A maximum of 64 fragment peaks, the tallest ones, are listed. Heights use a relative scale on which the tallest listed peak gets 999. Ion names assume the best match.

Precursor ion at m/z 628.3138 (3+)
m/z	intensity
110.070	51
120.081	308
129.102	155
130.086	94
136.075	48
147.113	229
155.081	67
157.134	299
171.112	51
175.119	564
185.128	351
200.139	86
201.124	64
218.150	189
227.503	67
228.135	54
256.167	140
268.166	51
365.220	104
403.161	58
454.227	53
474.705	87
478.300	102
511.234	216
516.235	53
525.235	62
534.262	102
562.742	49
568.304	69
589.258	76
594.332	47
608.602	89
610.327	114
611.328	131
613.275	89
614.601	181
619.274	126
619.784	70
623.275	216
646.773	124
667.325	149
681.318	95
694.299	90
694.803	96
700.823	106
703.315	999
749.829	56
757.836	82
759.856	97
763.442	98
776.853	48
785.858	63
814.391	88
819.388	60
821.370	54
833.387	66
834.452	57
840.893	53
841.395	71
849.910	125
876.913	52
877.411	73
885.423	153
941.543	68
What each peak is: y(1) +K at 147.113, y(2) +A at 218.150, y(3) +F at 365.220, y(4) +I at 478.300, y(7) +GLD at 763.442, y(13)(2+) at 700.823, y(14)(2+) +N at 757.836, y(15)(2+) +L at 814.391, y(16)(2+) +A at 849.910, y(17)(2+) +A at 885.423, b(2) +LA at 185.128, b(3) +A at 256.167, y(1)-18 at 129.102, y(1)-17 at 130.086, y(2)-18 at 200.139, y(2)-17 at 201.124, y(16)-18(2+) at 840.893, y(16)-17(2+) at 841.395, y(17)-17(2+) at 876.913, a(2) at 157.134, immonium F at 120.081, y(17)-17(2+) isotope at 877.411
Possible sequences: {"LAALNPESNTAGLDIFAK with a potassium ion in place of a proton (+37.956 Da) (unlocalised)": 0.90}

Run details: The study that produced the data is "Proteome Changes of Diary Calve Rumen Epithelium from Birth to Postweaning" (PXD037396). Derived from Bos taurus. Conditions of this sample: strain: Holstein; material: rumen epithelium. Digestion of the proteins employed trypsin. Precursors were fragmented using HCD; instrument: Q Exactive HF.